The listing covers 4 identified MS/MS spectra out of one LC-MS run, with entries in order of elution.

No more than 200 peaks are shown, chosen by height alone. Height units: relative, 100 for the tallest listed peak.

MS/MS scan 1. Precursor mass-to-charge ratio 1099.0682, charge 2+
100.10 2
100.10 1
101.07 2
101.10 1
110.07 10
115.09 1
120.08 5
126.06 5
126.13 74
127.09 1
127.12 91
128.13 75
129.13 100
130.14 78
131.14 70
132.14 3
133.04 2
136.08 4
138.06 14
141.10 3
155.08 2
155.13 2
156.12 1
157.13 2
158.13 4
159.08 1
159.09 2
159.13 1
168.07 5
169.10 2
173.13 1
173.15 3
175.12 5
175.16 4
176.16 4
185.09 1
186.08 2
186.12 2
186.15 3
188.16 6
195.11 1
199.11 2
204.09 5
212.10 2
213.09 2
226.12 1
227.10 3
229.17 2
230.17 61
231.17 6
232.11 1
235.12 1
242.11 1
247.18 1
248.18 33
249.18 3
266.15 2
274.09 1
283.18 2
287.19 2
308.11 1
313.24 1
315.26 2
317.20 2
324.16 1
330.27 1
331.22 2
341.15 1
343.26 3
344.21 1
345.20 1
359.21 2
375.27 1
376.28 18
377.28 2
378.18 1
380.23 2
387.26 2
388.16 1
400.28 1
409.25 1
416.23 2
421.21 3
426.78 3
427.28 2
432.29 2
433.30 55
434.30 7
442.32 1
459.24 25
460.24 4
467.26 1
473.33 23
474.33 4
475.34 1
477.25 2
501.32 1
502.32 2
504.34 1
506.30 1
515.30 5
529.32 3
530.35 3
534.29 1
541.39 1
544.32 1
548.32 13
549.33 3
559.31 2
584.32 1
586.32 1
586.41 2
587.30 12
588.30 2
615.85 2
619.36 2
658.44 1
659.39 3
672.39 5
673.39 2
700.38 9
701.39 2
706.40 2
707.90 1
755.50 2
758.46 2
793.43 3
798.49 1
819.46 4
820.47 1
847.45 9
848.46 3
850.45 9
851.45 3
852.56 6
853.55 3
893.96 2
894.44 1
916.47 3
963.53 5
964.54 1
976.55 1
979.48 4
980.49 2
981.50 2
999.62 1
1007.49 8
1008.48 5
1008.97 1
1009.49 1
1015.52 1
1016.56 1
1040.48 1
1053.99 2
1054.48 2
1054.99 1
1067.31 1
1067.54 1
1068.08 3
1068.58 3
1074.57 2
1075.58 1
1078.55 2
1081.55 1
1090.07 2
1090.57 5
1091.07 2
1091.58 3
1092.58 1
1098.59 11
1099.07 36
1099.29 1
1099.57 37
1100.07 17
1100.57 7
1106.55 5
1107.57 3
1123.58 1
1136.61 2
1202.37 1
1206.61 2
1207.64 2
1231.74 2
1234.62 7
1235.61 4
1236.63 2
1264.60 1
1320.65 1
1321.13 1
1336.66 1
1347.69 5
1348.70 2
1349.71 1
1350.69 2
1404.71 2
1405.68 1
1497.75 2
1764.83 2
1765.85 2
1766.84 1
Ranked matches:
- [+229.1629]-GGDQLFC[+57.0215]VQIGSSAN[+0.9840]GK[+229.1629] (99%)
Formula: C88[13C]8H155N23[15N]2O31S; Precursor mass error: -1.5 ppm
Marked peaks: 376.28 (y1), 433.30 (y2), 548.32 (y3), 619.36 (y4), 706.40 (y5), 793.43 (y6), 850.45 (y7), 963.53 (y8), 1350.69 (y11), 1497.75 (y12), 287.19 (b1), 344.21 (b2), 459.24 (b3), 587.30 (b4), 700.38 (b5), 847.45 (b6), 1007.49 (b7), 1106.55 (b8), 1234.62 (b9), 1347.69 (b10), 1404.71 (b11), 1764.83 (b15), 1074.57 (y9-NH3), 559.31 (a4), 672.39 (a5), 819.46 (a6), 979.48 (a7), 1078.55 (a8), 1206.61 (a9), 1090.07 (precursor-H2O^2+), 1090.57 (precursor-NH3^2+), 1099.07 (precursor^2+), 388.16 (internal C[+57.0215]VQ), 101.07 (imm(Q)), 120.08 (imm(F)), 133.04 (imm(C(cam))), 230.17 (intact tag), 126.13 (reporter ion), 127.12 (reporter ion), 128.13 (reporter ion), 129.13 (reporter ion), 130.14 (reporter ion), 131.14 (reporter ion), 132.14 (reporter ion iso1), 231.17 (intact tag iso1), 377.28 (y1 iso1), 434.30 (y2 iso1), 460.24 (b3 iso1), 549.33 (y3 iso1), 588.30 (b4 iso1), 673.39 (a5 iso1), 820.47 (a6 iso1), 848.46 (b6 iso1), 851.45 (y7 iso1), 964.54 (y8 iso1), 980.49 (a7 iso1), 981.50 (a7 iso2), 1008.48 (b7 iso1), 1009.49 (b7 iso2), 1075.58 (y9-NH3 iso1), 1091.07 (precursor-NH3^2+ iso1), 1091.58 (precursor-NH3^2+ iso2), 1099.57 (precursor^2+ iso1), 1100.07 (precursor^2+ iso2), 1100.57 (precursor^2+ iso3), 1235.61 (b9 iso1), 1348.70 (b10 iso1), 1349.71 (b10 iso2)

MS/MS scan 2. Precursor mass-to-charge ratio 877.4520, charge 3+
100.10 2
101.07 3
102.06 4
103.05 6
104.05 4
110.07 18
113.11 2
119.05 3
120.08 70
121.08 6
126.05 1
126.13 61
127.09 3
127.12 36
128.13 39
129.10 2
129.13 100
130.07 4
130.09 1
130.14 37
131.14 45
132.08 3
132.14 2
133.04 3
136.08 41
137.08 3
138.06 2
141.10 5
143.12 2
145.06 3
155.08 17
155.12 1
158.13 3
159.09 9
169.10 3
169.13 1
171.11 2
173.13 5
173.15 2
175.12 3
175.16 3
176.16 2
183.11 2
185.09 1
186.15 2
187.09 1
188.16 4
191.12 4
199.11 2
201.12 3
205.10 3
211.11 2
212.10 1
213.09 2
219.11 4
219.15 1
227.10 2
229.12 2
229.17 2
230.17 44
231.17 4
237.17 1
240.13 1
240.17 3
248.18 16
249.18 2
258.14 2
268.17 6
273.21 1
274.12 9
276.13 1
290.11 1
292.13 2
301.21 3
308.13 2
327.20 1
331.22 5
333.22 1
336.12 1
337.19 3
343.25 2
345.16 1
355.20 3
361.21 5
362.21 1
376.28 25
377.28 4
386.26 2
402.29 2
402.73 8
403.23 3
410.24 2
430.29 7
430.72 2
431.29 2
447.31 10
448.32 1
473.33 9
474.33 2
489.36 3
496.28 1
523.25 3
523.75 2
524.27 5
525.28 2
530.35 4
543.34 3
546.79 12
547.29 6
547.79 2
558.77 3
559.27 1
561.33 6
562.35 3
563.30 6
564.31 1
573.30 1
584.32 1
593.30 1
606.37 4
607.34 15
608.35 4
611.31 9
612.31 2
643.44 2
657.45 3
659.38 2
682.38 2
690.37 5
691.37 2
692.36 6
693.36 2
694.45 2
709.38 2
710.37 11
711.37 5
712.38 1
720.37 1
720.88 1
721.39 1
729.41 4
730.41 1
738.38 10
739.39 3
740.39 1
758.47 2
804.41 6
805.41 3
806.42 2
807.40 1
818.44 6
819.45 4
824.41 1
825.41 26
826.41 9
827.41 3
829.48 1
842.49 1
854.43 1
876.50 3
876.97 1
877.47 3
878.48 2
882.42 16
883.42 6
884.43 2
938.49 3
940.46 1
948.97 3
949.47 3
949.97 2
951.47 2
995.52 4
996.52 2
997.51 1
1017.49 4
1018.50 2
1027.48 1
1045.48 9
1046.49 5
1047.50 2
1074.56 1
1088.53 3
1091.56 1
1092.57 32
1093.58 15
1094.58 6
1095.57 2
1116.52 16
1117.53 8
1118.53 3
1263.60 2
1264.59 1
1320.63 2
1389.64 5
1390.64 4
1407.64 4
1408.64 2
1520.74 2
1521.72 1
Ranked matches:
- [+229.1629]-MYSVNGYAFGSLP[+15.9949]GLSMC[+57.0215]AK[+229.1629] with an M+3 precursor (90%)
Formula: C111[13C]8H185N25[15N]2O33S3
Marked peaks: 376.28 (y1), 447.31 (y2), 607.34 (y3), 738.38 (y4), 825.41 (y5), 938.49 (y6), 995.52 (y7), 361.21 (b1), 524.27 (b2), 611.31 (b3), 710.37 (b4), 430.29 (y2-NH3), 720.37 (y4-H2O), 593.30 (b3-H2O), 692.36 (b4-H2O), 1027.48 (b7-NH3), 1389.64 (b11-NH3), 333.22 (a1), 496.28 (a2), 682.38 (a4), 240.13 (internal GSL-H2O), 258.14 (internal GSL), 276.13 (internal AFG), 292.13 (internal GYA), 104.05 (imm(M)), 120.08 (imm(F)), 133.04 (imm(C(cam))), 136.08 (imm(Y)), 230.17 (intact tag), 126.13 (reporter ion), 127.12 (reporter ion), 128.13 (reporter ion), 129.13 (reporter ion), 130.14 (reporter ion), 131.14 (reporter ion), 121.08 (imm(F) iso1), 132.14 (reporter ion iso1), 137.08 (imm(Y) iso1), 231.17 (intact tag iso1), 362.21 (b1 iso1), 377.28 (y1 iso1), 431.29 (y2-NH3 iso1), 448.32 (y2 iso1), 525.28 (b2 iso1), 608.35 (y3 iso1), 612.31 (b3 iso1), 693.36 (b4-H2O iso1), 711.37 (b4 iso1), 739.39 (y4 iso1), 740.39 (y4 iso2), 826.41 (y5 iso1), 827.41 (y5 iso2), 1390.64 (b11-NH3 iso1)

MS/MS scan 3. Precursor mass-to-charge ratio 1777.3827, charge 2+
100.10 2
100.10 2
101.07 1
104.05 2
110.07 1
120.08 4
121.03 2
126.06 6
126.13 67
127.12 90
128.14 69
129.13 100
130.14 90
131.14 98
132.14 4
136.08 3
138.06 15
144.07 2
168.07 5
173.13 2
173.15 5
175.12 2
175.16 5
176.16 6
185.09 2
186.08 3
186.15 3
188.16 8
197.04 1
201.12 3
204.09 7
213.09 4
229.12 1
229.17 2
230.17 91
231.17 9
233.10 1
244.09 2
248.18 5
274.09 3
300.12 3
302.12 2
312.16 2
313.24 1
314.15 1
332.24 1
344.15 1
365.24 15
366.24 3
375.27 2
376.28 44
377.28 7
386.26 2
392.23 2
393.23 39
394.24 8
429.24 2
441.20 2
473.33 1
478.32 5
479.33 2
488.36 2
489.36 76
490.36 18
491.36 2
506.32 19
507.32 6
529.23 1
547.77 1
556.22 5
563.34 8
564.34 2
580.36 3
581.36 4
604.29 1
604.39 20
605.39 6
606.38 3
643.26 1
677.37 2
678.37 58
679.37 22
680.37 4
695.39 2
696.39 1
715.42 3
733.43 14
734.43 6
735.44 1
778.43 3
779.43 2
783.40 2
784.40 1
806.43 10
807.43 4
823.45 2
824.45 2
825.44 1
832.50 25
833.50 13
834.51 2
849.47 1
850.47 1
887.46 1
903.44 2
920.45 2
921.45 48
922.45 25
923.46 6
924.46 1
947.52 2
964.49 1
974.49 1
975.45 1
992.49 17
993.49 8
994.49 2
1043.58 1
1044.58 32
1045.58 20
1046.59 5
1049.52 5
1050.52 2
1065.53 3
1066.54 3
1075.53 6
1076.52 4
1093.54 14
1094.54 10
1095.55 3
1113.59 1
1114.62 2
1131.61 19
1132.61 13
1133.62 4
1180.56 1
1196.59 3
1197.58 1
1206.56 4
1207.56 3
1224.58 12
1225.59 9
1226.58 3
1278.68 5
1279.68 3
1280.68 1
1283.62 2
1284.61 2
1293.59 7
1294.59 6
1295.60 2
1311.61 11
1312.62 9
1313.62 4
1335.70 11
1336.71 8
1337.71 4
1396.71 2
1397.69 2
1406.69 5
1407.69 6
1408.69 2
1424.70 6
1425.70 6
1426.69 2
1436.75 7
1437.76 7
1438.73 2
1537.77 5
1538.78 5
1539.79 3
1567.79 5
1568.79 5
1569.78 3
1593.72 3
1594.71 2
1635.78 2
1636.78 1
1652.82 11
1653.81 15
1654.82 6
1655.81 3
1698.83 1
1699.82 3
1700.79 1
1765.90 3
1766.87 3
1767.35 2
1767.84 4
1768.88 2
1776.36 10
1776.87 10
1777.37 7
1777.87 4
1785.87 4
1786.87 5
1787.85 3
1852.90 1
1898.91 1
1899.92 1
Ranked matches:
- [+229.1629]-YLGDQDATMSILDISMMTGFSPDVEDLK[+229.1629] with an M+3 precursor (99%)
Formula: C149[13C]8H250N32[15N]2O52S3
Marked peaks: 376.28 (y1), 489.36 (y2), 604.39 (y3), 733.43 (y4), 832.50 (y5), 947.52 (y6), 1044.58 (y7), 1131.61 (y8), 1278.68 (y9), 1335.70 (y10), 1436.75 (y11), 1567.79 (y12), 1698.83 (y13), 1785.87 (y14), 393.23 (b1), 506.32 (b2), 563.34 (b3), 678.37 (b4), 806.43 (b5), 921.45 (b6), 992.49 (b7), 1093.54 (b8), 1224.58 (b9), 1311.61 (b10), 1424.70 (b11), 1537.77 (b12), 1652.82 (b13), 1765.90 (b14), 715.42 (y4-H2O), 1113.59 (y8-H2O), 903.44 (b6-H2O), 1075.53 (b8-H2O), 1293.59 (b10-H2O), 1406.69 (b11-H2O), 1635.78 (b13-NH3), 365.24 (a1), 478.32 (a2), 778.43 (a5), 964.49 (a7), 1196.59 (a9), 1283.62 (a10), 1396.71 (a11), 1766.87 (precursor-H2O^2+), 173.13 (internal SI-CO), 185.09 (internal SP), 201.12 (internal SI), 213.09 (internal PD), 229.12 (internal LD), 233.10 (internal TM), 244.09 (internal DQ), 300.12 (internal SPD), 312.16 (internal PDV), 344.15 (internal DVE), 429.24 (internal SILD), 441.20 (internal PDVE), 556.22 (internal PDVED), 101.07 (imm(Q)), 104.05 (imm(M)), 120.08 (imm(F)), 136.08 (imm(Y)), 230.17 (intact tag), 126.13 (reporter ion), 127.12 (reporter ion), 128.14 (reporter ion), 129.13 (reporter ion), 130.14 (reporter ion), 131.14 (reporter ion), 132.14 (reporter ion iso1), 231.17 (intact tag iso1), 366.24 (a1 iso1), 377.28 (y1 iso1), 394.24 (b1 iso1), 479.33 (a2 iso1), 490.36 (y2 iso1), 491.36 (y2 iso2), 507.32 (b2 iso1), 564.34 (b3 iso1), 605.39 (y3 iso1), 679.37 (b4 iso1), 680.37 (b4 iso2), 734.43 (y4 iso1), 735.44 (y4 iso2), 779.43 (a5 iso1), 807.43 (b5 iso1), 833.50 (y5 iso1), 834.51 (y5 iso2), 922.45 (b6 iso1), 923.46 (b6 iso2), 924.46 (b6 iso3), 993.49 (b7 iso1), 994.49 (b7 iso2), 1045.58 (y7 iso1), 1046.59 (y7 iso2), 1094.54 (b8 iso1), 1095.55 (b8 iso2), 1132.61 (y8 iso1), 1133.62 (y8 iso2), 1197.58 (a9 iso1), 1225.59 (b9 iso1), 1279.68 (y9 iso1), 1294.59 (b10-H2O iso1), 1295.60 (b10-H2O iso2), 1312.62 (b10 iso1), 1313.62 (b10 iso2), 1336.71 (y10 iso1), 1337.71 (y10 iso2), 1407.69 (b11-H2O iso1), 1408.69 (b11-H2O iso2), 1425.70 (b11 iso1), 1426.69 (b11 iso2), 1437.76 (y11 iso1), 1538.78 (b12 iso1), 1539.79 (b12 iso2), 1568.79 (y12 iso1), 1636.78 (b13-NH3 iso1), 1653.81 (b13 iso1), 1654.82 (b13 iso2), 1767.35 (precursor-H2O^2+ iso1), 1767.84 (precursor-H2O^2+ iso2), 1786.87 (y14 iso1)

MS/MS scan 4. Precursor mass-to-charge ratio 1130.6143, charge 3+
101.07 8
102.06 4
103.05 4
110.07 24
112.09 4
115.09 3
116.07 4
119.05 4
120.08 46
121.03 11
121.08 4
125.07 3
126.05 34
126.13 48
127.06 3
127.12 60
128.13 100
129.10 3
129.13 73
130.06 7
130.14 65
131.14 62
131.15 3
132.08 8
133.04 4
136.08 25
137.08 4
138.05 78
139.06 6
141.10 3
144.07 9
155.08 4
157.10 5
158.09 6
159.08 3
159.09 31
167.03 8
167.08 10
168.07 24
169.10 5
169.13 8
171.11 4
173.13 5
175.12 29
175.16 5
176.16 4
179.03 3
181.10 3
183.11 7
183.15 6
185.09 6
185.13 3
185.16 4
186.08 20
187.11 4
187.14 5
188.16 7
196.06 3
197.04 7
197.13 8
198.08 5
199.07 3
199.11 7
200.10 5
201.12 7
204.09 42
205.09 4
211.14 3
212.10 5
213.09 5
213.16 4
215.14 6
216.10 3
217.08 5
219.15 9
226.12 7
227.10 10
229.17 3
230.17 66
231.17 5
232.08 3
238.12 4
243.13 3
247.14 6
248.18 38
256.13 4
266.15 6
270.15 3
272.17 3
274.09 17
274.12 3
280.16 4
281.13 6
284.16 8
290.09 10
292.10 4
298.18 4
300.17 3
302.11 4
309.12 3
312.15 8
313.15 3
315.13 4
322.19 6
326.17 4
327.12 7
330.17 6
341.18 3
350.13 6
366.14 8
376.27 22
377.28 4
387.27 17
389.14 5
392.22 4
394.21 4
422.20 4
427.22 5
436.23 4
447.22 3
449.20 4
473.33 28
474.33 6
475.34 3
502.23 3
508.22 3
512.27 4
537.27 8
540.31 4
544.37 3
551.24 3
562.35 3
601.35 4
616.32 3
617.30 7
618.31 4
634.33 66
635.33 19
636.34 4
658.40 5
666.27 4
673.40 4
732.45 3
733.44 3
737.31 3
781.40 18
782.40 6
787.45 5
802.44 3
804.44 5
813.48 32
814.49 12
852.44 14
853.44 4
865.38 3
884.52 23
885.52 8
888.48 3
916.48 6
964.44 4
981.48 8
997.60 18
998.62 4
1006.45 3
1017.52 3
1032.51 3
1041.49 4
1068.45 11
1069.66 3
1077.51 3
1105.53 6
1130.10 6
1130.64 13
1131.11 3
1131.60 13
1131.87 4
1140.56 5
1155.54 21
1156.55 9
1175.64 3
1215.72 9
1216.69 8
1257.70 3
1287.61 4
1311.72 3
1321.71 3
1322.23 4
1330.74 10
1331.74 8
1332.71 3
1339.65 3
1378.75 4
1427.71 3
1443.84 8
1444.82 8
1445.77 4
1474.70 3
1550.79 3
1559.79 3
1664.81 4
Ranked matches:
- VFSDWLESVK[+229.1629]ENPSVIDFALAPITDLVR (90%)
Formula: C154[13C]4H246N35[15N]O46; Precursor mass error: +2.6 ppm
Marked peaks: 175.12 (y1), 387.27 (y3), 813.48 (y7), 884.52 (y8), 997.60 (y9), 1215.72 (y11), 1330.74 (y12), 247.14 (b2), 449.20 (b4), 964.44 (b8), 158.09 (y1-NH3), 219.15 (a2), 266.15 (internal PSV-H2O), 284.16 (internal PSV), 312.15 (internal LES-H2O), 330.17 (internal LES), 350.13 (internal FSD), 389.14 (internal SDW), 427.22 (internal PITD), 447.22 (internal IDFA), 502.23 (internal SDWL), 512.27 (internal PSVID), 601.35 (internal K[+229.1629]EN), 673.40 (internal ESVK[+229.1629]), 102.06 (imm(E)), 112.09 (imm(R-NH3)), 120.08 (imm(F)), 159.09 (imm(W)), 230.17 (intact tag), 126.13 (reporter ion), 127.12 (reporter ion), 128.13 (reporter ion), 129.13 (reporter ion), 130.14 (reporter ion), 131.14 (reporter ion), 131.15 (reporter ion), 121.08 (imm(F) iso1), 231.17 (intact tag iso1), 814.49 (y7 iso1), 885.52 (y8 iso1), 998.62 (y9 iso1), 1331.74 (y12 iso1)

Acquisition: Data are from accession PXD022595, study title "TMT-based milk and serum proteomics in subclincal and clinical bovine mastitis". The sample was obtained from Bos taurus. Naturally occurring bovine mastitis was studied by quantifying milk and serum proteome changes in healthy cows, cows with subclinical mastitis and cows with clinical mastitis. Samples from individual cows were TMT sixplex labelled together with a pooled internal standard and analysed by shotgun LC-MS/MS; these runs are the serum sets. BCA protein assay; 35 µg protein reduced (DTT), alkylated (IAA), acetone-precipitated, trypsin-digested; TMT sixplex labelling with pooled internal standard; DDA LC-MS/MS on Q Exactive. Experimental condition: material: serum. Protease used: trypsin. The mass spectrometer used for acquisition was Q Exactive.